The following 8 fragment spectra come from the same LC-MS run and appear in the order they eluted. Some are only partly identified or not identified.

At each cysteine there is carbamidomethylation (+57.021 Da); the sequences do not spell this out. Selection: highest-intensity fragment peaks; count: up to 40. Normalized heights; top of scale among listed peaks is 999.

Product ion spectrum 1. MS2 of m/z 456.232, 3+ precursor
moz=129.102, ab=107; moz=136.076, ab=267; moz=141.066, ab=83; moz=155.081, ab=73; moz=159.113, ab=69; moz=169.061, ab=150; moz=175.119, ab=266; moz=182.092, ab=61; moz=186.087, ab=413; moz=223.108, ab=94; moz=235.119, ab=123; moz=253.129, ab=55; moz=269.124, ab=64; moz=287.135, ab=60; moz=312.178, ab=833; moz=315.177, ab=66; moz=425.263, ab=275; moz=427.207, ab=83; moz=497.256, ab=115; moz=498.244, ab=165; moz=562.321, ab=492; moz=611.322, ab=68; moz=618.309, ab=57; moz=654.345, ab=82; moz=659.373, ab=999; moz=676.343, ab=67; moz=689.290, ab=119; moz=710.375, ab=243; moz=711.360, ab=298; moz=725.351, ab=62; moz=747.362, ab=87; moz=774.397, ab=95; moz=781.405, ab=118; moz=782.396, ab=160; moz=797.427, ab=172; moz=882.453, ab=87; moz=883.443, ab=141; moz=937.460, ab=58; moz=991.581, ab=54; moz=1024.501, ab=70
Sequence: ANIGQTAGGVAN(deam)HR
Match probability: 99%
Formula: C55H91N21O20
Explained peaks:
mz,ion
169.061,b2-NH3
175.119,y1
186.087,b2
269.124,int. GQT-H2O
287.135,int. GQT
312.178,y2
427.207,y3
497.256,y10-H2O^2
498.244,y4
654.345,y6
711.360,y7
782.396,y8
883.443,y9

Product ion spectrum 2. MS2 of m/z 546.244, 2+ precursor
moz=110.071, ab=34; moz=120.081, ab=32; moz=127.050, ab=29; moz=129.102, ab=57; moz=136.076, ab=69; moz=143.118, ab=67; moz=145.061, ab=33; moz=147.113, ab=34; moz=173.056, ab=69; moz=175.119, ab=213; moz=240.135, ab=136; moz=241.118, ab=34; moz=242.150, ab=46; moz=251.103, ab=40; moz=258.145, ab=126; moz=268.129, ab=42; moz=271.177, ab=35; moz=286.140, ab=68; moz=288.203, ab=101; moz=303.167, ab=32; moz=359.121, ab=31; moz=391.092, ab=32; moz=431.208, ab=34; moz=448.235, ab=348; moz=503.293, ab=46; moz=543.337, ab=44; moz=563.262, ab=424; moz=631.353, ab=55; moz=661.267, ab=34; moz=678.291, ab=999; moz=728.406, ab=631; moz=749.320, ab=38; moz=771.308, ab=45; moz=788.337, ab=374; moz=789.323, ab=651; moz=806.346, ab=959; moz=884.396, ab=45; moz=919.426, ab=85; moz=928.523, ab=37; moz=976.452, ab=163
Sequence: N(deam)GLQDDCLR
Match probability: 99%
Formula: C42H70N14O18S
Explained peaks:
mz,ion
145.061,a2
173.056,b2
175.119,y1
242.150,int. LQ
258.145,a3
268.129,b3-H2O
271.177,y2-NH3
286.140,b3
288.203,y2
359.121,int. QDD
391.092,int. DDC
431.208,y3-NH3
448.235,y3
563.262,y4
661.267,y5-NH3
678.291,y5
788.337,y6-H2O
789.323,y6-NH3
806.346,y6
919.426,y7
976.452,y8

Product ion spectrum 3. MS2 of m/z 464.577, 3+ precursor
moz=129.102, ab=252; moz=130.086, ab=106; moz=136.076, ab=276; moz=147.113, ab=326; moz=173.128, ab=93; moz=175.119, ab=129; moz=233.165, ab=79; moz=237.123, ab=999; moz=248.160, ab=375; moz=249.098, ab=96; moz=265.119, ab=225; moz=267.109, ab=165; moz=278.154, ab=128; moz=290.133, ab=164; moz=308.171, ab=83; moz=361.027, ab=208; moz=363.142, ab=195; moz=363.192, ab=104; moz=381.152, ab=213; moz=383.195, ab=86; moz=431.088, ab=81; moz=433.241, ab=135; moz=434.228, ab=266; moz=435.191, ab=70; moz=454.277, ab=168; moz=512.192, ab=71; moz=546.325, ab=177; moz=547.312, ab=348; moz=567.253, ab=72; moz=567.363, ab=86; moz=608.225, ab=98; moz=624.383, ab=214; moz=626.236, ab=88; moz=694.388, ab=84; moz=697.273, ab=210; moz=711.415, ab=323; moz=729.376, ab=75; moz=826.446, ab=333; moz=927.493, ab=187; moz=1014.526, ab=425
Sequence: TYISTDSGLGHIK
Match probability: 99%
Formula: C61H98N16O21
Explained peaks:
mz,ion
129.102,y1-H2O
130.086,y1-NH3
136.076,immonium Y
147.113,y1
237.123,a2
265.119,b2
308.171,int. LGH
454.277,y4
567.363,y5
624.383,y6
694.388,y7-NH3
711.415,y7
826.446,y8
927.493,y9
1014.526,y10

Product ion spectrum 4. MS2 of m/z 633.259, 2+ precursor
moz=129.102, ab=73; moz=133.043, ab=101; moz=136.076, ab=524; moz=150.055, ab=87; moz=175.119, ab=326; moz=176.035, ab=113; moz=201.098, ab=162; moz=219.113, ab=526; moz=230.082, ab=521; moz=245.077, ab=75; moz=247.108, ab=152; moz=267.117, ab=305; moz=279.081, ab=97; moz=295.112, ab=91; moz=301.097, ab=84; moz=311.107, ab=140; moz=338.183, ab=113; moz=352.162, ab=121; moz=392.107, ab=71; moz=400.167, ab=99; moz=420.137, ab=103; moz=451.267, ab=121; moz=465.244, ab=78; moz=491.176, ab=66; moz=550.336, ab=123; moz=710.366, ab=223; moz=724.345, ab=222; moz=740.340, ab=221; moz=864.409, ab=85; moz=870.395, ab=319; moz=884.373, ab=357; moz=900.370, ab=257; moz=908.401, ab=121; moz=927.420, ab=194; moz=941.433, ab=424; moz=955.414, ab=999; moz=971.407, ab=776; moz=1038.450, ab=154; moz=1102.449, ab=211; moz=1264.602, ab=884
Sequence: YMACCELYR
Match probability: 75%
Explained peaks:
mz,ion
133.043,immonium C(cam)
136.076,immonium Y
175.119,y1
267.117,a2
295.112,b2
338.183,y2
392.107,int. ACC
451.267,y3
740.340,y5
900.370,y6
971.407,y7
1102.449,y8

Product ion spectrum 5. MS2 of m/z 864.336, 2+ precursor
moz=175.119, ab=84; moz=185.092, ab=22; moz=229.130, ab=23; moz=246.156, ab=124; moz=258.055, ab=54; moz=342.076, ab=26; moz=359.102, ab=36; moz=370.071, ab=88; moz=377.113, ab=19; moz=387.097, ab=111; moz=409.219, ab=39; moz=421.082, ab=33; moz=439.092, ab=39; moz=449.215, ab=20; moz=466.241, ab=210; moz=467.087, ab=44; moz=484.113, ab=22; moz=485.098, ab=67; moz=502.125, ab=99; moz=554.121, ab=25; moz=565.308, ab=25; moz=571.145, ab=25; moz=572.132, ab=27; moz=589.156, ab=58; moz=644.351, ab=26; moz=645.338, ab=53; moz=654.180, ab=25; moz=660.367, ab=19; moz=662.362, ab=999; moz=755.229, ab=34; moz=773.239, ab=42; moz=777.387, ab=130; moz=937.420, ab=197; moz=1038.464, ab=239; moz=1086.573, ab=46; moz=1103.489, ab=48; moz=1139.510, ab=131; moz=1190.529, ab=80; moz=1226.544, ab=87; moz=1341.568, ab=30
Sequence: CN(-nh3)EDSTTCDPVGYAR
Match probability: 75%
Explained peaks:
mz,ion
175.119,y1
229.130,y2-NH3
246.156,y2
258.055,b2
359.102,a3
370.071,b3-NH3
377.113,int. TCD
387.097,b3
409.219,y3
449.215,y4-NH3
466.241,y4
484.113,b4-H2O
485.098,b4-NH3
502.125,b4
565.308,y5
571.145,b5-H2O
572.132,b5-NH3
589.156,b5
645.338,y6-NH3
662.362,y6
773.239,b7-H2O
777.387,y7
937.420,y8
1038.464,y9
1139.510,y10
1226.544,y11
1341.568,y12

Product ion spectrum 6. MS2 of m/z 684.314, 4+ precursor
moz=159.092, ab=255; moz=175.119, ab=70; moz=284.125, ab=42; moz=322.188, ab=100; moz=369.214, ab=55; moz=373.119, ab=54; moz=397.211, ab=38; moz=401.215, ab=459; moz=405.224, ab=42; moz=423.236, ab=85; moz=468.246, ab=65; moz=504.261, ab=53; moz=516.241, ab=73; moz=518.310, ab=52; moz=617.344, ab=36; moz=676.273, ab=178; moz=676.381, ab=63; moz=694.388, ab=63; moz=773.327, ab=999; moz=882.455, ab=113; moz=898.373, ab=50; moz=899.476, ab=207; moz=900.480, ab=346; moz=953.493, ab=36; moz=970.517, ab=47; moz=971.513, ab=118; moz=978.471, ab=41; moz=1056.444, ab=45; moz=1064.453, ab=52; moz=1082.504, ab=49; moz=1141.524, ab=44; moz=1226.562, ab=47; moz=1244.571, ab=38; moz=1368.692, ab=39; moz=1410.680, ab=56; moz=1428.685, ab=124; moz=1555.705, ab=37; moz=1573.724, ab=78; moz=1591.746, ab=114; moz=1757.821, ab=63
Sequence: ALHTLGTPAN(deam)GQHEYPSWPCDPER
Match probability: 80%
Explained peaks:
mz,ion
159.092,immonium W
175.119,y1
284.125,int. PAN(deam)
322.188,b3
369.214,int. LGTP
373.119,int. PCD
401.215,y3
405.224,b4-H2O
423.236,b4
516.241,y4
518.310,b5-H2O
676.273,y5
676.381,b7-H2O
694.388,b7
773.327,y6
1410.680,b14-H2O
1428.685,b14
1591.746,b15
1757.821,b17-H2O

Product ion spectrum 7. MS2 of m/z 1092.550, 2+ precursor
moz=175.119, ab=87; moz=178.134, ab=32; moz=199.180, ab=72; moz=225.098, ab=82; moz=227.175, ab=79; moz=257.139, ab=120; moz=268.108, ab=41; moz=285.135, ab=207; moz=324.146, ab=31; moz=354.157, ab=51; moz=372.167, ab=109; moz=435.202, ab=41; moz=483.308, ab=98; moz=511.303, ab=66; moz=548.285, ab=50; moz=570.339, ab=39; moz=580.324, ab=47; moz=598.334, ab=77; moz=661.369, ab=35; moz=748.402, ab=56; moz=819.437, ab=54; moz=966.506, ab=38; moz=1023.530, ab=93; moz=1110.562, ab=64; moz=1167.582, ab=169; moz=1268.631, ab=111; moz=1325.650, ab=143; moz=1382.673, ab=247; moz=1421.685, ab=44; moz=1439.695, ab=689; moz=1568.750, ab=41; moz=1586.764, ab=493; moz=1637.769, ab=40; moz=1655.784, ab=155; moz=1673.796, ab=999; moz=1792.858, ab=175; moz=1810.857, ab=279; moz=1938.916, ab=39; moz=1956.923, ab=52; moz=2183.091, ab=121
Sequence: LIFHSFGGGTGSGFASLLMER
Match probability: 99%
Formula: C99H150N26O28S
Explained peaks:
mz,ion
175.119,y1
199.180,a2
225.098,int. HS
227.175,b2
257.139,int. FH-CO
285.135,int. FH
354.157,int. FHS-H2O
372.167,int. FHS
435.202,y3
483.308,a4
511.303,b4
548.285,y4
570.339,a5
580.324,b5-H2O
598.334,b5
661.369,y5
748.402,y6
819.437,y7
966.506,y8
1023.530,y9
1110.562,y10
1167.582,y11
1268.631,y12
1325.650,y13
1382.673,y14
1421.685,y15-H2O
1439.695,y15
1568.750,y16-H2O
1586.764,y16
1655.784,y17-H2O
1673.796,y17
1792.858,y18-H2O
1810.857,y18

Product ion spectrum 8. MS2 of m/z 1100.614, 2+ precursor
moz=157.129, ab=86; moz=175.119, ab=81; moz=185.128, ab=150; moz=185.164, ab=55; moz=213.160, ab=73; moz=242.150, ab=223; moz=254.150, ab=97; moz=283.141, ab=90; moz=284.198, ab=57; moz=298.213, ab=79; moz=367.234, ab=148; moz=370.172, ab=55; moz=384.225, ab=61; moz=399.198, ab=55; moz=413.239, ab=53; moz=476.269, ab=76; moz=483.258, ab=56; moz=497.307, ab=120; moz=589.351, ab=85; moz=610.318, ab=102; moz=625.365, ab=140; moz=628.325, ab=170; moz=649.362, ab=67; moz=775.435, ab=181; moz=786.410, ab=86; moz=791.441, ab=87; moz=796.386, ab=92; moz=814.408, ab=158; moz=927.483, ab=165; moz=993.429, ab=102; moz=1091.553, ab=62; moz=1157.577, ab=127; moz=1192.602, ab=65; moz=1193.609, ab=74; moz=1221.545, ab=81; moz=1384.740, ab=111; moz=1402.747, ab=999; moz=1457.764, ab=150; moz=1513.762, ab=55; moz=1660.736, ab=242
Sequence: no reliable match

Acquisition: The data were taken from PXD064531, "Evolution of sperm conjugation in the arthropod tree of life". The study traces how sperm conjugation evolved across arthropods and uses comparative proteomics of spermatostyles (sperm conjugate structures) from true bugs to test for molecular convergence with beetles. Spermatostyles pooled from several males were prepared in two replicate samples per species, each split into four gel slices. Sample details: organism: Cuerna striata; material: spermatostyles (pooled from several males); extract: SDS-PAGE gel slice, in-gel tryptic digest; fraction: gel slice 3. Peptides were generated by digestion with trypsin. The data come from Orbitrap Fusion Lumos.